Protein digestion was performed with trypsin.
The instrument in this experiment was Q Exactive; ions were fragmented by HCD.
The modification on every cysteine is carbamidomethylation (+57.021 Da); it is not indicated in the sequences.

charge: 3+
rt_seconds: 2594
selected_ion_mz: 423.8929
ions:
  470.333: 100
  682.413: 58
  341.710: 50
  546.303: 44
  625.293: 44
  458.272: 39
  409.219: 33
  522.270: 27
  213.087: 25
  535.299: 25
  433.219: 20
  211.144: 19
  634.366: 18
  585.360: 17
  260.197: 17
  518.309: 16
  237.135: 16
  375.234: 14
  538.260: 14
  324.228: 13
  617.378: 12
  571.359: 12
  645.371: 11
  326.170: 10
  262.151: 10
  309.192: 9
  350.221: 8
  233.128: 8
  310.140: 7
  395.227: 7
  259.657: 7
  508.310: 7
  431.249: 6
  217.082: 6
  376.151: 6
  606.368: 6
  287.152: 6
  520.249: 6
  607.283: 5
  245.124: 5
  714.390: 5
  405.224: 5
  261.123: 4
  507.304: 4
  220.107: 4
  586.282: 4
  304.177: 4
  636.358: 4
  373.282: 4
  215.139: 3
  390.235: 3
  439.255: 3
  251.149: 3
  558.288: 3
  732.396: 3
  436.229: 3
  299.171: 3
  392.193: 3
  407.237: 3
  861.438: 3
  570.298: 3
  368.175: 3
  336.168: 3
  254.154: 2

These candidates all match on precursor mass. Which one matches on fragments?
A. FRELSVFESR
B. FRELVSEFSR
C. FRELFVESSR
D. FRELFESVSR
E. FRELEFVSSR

Pick B, FRELVSEFSR. Matching b and y ions: 6 for A, 9 for B, 4 for C, 4 for D and 4 for E.

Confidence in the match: very strong, 99%
Ions assigned:
ion	m/z
b4	546.303
y5	625.293
y3	409.219
b3	433.219
a4	518.309
y4	538.260
a5	617.378
b5	645.371
y2	262.151
b2-NH3	287.152
y4-H2O	520.249
y5-H2O	607.283
y2-NH3	245.124
b6-H2O	714.390
a3	405.224
y4-NH3++	261.123
b2	304.177
y3-NH3	392.193
b7	861.438
Likely also present: VHIGQVIM[Oxidation]SIR, charge 3, m/z 423.58; its peaks: b2 237.135, b3 350.221, y3 375.234, b4 407.237, y4 522.270, b5 535.299, b6 634.366